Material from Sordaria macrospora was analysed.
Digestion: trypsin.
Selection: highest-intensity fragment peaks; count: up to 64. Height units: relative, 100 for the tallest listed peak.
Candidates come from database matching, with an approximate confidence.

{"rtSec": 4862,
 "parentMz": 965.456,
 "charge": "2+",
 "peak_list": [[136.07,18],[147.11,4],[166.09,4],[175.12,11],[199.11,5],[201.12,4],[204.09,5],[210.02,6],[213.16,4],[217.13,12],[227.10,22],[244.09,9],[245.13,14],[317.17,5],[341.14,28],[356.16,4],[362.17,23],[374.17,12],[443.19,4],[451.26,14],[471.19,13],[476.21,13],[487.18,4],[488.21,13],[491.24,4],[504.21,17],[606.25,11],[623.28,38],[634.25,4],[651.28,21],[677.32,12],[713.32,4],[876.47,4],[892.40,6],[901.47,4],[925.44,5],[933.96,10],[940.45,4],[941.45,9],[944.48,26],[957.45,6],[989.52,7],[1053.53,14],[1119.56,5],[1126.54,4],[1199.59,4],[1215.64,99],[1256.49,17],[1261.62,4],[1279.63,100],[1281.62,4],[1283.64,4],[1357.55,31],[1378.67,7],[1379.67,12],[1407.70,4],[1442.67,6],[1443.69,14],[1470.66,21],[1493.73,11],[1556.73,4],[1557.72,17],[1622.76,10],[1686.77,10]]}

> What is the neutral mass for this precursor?
With 1.00728 as the proton mass, (m/z − 1.00728) × 2 = 1928.897 Da.

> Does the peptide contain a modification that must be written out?
Yep: oxidation on M11.

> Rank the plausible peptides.
FPENYPELNLM[+15.9949]DLYR (confidence 0.99)

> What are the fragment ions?
mz,ion
175.12,y1 +R
451.26,y3 +LY
713.32,y5 +M[+15.9949]D
940.45,y7 +NL
1053.53,y8 +L
1279.63,y10 +PE
1556.73,y12 +NY
245.13,b2 +FP
374.17,b3 +E
488.21,b4 +N
651.28,b5 +Y
1215.64,y10-CH4SO
1261.62,y10-H2O
356.16,b3-H2O
471.19,b4-NH3
634.25,b5-NH3
1199.59,b10-H2O
217.13,a2
623.28,a5
341.14,internal-PEN
504.21,internal-PENY
136.07,imm Y

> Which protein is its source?
arginine--tRNA ligase (SMACR_08028, A0A8S8ZRE2), residues 114 to 128.